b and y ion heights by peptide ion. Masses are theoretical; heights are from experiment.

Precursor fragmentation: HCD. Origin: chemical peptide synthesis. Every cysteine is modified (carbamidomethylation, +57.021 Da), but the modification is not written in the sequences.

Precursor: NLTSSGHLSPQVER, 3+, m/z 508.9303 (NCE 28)
175.119 2 y(1)
228.134 13 b(2)
266.148 1 y(4)++
304.162 2 y(2)
314.674 7 y(5)++
329.182 2 b(3)
358.190 1 y(6)++
403.230 3 y(3)
483.262 6 y(8)++
511.773 5 y(9)++
531.289 2 y(4)
555.289 11 y(10)++
598.805 27 y(11)++
611.315 1 b(12)++
628.341 21 y(5)
649.328 100 y(12)++
705.870 5 y(13)++
715.373 20 y(6)
828.457 11 y(7)
1022.538 1 y(9)
1109.570 1 y(10)

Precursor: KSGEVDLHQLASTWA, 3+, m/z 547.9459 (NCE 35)
216.134 6 b(2)
273.156 1 b(3)
276.134 29 y(2)
365.193 1 b(7)++
377.182 1 y(3)
402.198 4 b(4)
433.722 16 b(8)++
457.230 1 y(8)++
497.751 100 b(9)++
501.267 5 b(5)
554.293 58 b(10)++
589.812 65 b(11)++
616.294 14 b(6)
633.328 13 b(12)++
648.335 1 y(6)
683.852 6 b(13)++
729.378 5 b(7)
776.891 1 b(14)++
866.437 15 b(8)
994.495 3 b(9)
1107.579 1 b(10)
1178.616 1 b(11)

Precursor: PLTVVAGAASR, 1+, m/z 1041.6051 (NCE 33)
175.119 70 y(1)
211.144 28 b(2)
262.151 12 y(2)
312.192 78 b(3)
333.188 13 y(3)
411.260 100 b(4)
461.247 29 y(5)
510.329 57 b(5)
532.284 22 y(6)
581.366 24 b(6)
638.387 20 b(7)
709.424 31 b(8)
730.421 11 y(8)
780.461 16 b(9)

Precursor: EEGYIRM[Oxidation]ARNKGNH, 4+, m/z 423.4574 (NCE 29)
156.077 41 y(1)
259.092 2 b(2)
270.120 1 y(2)
327.141 1 y(3)
367.189 10 y(9)+++
398.712 4 y(7)++
404.884 47 y(10)+++
455.236 1 y(4)
459.239 11 y(11)+++
478.246 100 y(12)+++
521.260 12 y(13)+++

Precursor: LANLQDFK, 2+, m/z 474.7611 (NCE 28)
147.113 17 y(1)
185.128 54 b(2)
294.181 21 y(2)
299.171 21 b(3)
382.701 3 y(6)++
409.208 12 y(3)
412.255 2 b(4)
537.267 20 y(4)
650.351 22 y(5)
655.341 5 b(6)
764.394 100 y(6)
835.431 61 y(7)

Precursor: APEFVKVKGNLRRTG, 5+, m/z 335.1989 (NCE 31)
169.097 16 b(2)
334.205 11 y(9)+++
376.904 10 y(10)+++
387.222 36 y(7)++
409.926 8 y(11)+++
451.270 100 y(8)++
458.949 13 y(12)+++
499.300 32 b(13)+++
500.804 97 y(9)++
501.963 16 y(13)+++
564.852 92 y(10)++
614.386 43 y(11)++

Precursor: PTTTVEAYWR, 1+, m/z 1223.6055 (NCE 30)
175.119 42 y(1)
300.155 10 b(3)
361.198 12 y(2)
401.203 20 b(4)
500.271 14 b(5)
595.299 100 y(4)
629.314 20 b(6)
700.351 33 b(7)
724.341 10 y(5)
863.415 17 b(8)

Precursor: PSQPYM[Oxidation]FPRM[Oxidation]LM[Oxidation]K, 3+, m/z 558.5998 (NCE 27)
147.113 5 y(1)
185.092 15 b(2)
294.148 1 y(2)
313.151 13 b(3)
404.214 1 y(6)++
410.203 1 b(4)
477.749 2 y(7)++
551.266 3 y(8)++
573.267 1 b(5)
632.798 6 y(9)++
634.284 2 b(10)++
681.324 100 y(10)++
690.826 3 b(11)++
745.354 13 y(11)++
764.343 2 b(12)++
788.870 35 y(12)++
807.422 2 y(6)
954.490 1 y(7)
1101.525 1 y(8)
1361.641 1 y(10)